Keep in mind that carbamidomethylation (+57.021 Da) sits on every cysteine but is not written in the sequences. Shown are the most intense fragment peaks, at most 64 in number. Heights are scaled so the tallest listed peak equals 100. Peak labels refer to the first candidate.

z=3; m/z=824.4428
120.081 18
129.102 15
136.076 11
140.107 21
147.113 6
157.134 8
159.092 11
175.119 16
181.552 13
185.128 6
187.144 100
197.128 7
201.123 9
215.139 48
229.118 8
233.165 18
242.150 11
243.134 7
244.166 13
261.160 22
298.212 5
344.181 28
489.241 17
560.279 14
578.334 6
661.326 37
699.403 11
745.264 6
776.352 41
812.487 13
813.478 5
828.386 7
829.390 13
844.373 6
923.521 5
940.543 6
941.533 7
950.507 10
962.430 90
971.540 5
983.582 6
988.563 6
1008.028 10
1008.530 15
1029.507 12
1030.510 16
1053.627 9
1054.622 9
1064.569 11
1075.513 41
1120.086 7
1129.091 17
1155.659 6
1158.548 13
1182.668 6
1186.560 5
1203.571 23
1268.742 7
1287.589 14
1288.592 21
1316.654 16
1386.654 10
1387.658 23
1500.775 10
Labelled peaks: y1 +R at 175.119; y4 +GQE at 489.241; y5 +A at 560.279; y6 +T at 661.326; y7 +D at 776.352; y8 +W at 962.430; y9 +I at 1075.513; y10 +Q at 1203.571; y11 +L at 1316.654; y12 +K[+56.0262] at 1500.775; y16²⁺ at 950.507; y17²⁺ +D at 1008.028; y18²⁺ +L at 1064.569; y19²⁺ +E at 1129.091; b2 +TI at 215.139; b3 +E at 344.181; b9 at 971.540; b10 +K[+56.0262] at 1155.659; b10²⁺ at 578.334; b11 +L at 1268.742; y19-H2O²⁺ at 1120.086; b2-H2O at 197.128; a2 at 187.144; int(LD-CO) at 201.123; int(LD) at 229.118; int(LQ) at 242.150; int(IE) at 243.134; int(IK[+56.0262]) at 298.212; Imm-W at 159.092; y17²⁺ 13C at 1008.530
Top hit: TIELDGKTIK[+56.0262]LQIWDTAGQER (0.90)
Molecular formula: C109H179N29O36
Calculated monoisotopic mass: 2470.3068 Da
Precursor mass error: -0.1 ppm
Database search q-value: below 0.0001
Measured neutral mass: 2470.307 Da
Residues whose order the peaks leave open: T1-I2, G6-I9, G18-E20

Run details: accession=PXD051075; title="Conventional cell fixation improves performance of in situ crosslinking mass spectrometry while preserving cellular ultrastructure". Species in the dataset: Escherichia coli and Homo sapiens. Sample conditions: strain: A549; material: cells; treatment: 4% formaldehyde fixation; dose: 1 mM labeling reagent; time: 30 min labeling; medium: Ham's F-12K with 10% FBS. Protease: trypsin. Fragmentation was carried out by HCD, with Orbitrap Eclipse as the instrument.